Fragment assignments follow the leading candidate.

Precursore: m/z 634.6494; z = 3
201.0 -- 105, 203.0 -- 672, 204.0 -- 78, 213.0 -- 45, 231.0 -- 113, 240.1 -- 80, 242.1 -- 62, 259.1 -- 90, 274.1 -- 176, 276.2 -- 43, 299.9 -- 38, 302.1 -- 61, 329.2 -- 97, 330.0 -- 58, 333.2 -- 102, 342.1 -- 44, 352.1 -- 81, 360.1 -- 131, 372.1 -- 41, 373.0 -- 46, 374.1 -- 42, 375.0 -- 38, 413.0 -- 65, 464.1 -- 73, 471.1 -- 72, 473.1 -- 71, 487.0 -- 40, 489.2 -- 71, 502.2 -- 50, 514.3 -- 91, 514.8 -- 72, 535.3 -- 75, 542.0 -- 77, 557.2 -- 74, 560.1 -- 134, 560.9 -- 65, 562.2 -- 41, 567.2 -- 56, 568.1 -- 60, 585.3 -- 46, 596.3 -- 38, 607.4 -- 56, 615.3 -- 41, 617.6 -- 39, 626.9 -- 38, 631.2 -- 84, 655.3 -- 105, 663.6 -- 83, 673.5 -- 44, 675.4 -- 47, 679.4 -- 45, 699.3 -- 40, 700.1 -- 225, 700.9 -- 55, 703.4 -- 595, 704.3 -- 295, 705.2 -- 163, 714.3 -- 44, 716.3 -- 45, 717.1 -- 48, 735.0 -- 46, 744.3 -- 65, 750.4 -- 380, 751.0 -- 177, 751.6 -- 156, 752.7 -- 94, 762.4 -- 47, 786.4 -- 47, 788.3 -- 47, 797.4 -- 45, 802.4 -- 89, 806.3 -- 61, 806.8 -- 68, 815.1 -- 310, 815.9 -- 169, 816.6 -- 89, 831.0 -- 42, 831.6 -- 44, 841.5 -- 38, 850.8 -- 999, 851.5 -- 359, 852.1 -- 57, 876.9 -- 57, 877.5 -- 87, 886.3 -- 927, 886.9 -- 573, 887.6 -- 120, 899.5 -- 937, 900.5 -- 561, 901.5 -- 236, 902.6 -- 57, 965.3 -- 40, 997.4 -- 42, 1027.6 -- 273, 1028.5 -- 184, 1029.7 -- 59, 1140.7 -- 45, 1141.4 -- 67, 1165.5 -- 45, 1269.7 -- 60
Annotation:
276.2	y2 +EK
333.2	y3 +G
535.3	y5 +AM
703.4	y7 +PA
352.1	y7^2+
802.4	y8 +V
899.5	y9 +P
1027.6	y10 +K
514.3	y10^2+
1140.7	y11 +I
1269.7	y12 +E
700.1	y13^2+ +E
750.4	y14^2+ +T
815.1	y15^2+ +E
850.8	y16^2+ +A
886.3	y17^2+ +A
203.0	b2 +MA
274.1	b3 +A
762.4	b7
502.2	b9^2+ +IK
259.1	y2-NH3
615.3	b6-H2O
744.3	b7-H2O
704.3	y7 M+1
900.5	y9 M+1
1028.5	y10 M+1
Peptide: MAAETEEIKPVPAAMGEK
Match confidence: near certain, 99%
Mass error: -0.6 ppm; Bonds covered: 14 of 17; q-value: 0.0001; Protein match: Probable disease resistance protein At5g45510 (At5g45510, Q8VZC7); Location: 7-24; Protein's organism: Arabidopsis thaliana; Residues the ladder does not order: P12-A13, A14-M15, E17-K18

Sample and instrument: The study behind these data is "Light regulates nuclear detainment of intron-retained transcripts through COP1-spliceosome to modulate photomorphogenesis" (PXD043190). Sampled organism(s): Arabidopsis thaliana. The sample: genotype: DCS5 overexpression (YFP tag); treatment: immunoprecipitation bait DCS5 (YFP tag). The proteins underwent trypsin digestion. Spectra were acquired by HCD fragmentation; the instrument was Orbitrap Fusion. Fragment masses are of low resolution, good to about 0.5 m/z.